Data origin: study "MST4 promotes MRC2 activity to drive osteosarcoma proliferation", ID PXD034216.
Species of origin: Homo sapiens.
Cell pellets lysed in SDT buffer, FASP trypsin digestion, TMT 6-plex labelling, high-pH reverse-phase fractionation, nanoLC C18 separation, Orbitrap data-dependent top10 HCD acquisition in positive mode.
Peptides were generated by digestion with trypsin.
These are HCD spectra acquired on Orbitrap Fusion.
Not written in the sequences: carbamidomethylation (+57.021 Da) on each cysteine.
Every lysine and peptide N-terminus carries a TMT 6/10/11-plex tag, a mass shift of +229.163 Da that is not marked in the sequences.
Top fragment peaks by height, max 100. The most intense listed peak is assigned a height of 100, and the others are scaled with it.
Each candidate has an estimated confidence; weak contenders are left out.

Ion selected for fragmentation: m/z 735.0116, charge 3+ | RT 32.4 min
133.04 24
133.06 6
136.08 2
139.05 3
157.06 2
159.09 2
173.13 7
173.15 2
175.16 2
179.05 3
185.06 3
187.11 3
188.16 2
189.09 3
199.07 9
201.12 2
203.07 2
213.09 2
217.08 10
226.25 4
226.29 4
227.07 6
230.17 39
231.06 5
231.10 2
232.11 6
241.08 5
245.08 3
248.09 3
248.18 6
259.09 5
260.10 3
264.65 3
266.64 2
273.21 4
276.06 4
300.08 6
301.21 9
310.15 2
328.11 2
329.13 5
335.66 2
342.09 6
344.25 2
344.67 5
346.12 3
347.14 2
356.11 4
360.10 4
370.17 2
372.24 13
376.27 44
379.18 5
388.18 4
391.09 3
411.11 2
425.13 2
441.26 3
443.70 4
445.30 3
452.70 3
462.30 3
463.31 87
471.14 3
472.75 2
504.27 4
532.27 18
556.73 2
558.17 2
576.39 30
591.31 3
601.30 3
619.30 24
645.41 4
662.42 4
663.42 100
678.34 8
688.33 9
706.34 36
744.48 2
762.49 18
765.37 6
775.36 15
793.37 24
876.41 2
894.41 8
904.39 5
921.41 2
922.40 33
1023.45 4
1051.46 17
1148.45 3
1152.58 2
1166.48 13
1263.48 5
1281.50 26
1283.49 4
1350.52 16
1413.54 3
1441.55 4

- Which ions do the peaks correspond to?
  376.27 [y1 +K], 463.31 [y2 +S], 576.39 [y3 +L], 663.42 [y4 +S], 762.49 [y5 +V], 1152.58 [y8 +DDC], 301.21 [b1 +A], 372.24 [b2 +A], 532.27 [b3 +C], 619.30 [b4 +S], 706.34 [b5 +S], 793.37 [b6 +S], 922.40 [b7 +E], 1051.46 [b8 +E], 1166.48 [b9 +D], 1281.50 [b10 +D], 1441.55 [b11 +C], 445.30 [y2-H2O], 645.41 [y4-H2O], 744.48 [y5-H2O], 601.30 [b4-H2O], 688.33 [b5-H2O], 775.36 [b6-H2O], 904.39 [b7-H2O], 273.21 [a1], 344.25 [a2], 591.31 [a4], 678.34 [a5], 765.37 [a6], 894.41 [a7], 1023.45 [a8], 1413.54 [a11], 173.13 [SL-CO internal], 187.11 [VS internal], 189.09 [SE-CO internal], 199.07 [SE-H2O internal], 201.12 [SL internal], 203.07 [DD-CO internal], 217.08 [SE internal], 227.07 [ED-H2O internal], 231.06 [DD internal], 231.10 [EE-CO internal], 232.11 [CV-CO internal], 241.08 [EE-H2O internal], 245.08 [ED internal], 259.09 [EE internal], 260.10 [CV internal], 276.06 [DC internal], 328.11 [SEE-H2O internal], 329.13 [CVS-H2O internal], 342.09 [EDD-H2O internal], 346.12 [SEE internal], 347.14 [CVS internal], 360.10 [EDD internal], 391.09 [DDC internal], 133.04 [Imm-C(cam)], 230.17 [intact tag]

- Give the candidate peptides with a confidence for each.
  {"AACSSSEEDDCVSLSK": "99%"}

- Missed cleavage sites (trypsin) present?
  Zero.

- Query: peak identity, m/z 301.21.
  At m/z 301.21: b1, corresponding to the first residue (A), charge 1+.

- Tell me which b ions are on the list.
  b1, b2, b3, b4, b5, b6, b7, b8, b9, b10 and b11.

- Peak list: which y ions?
  y1, y2, y3, y4, y5 and y8.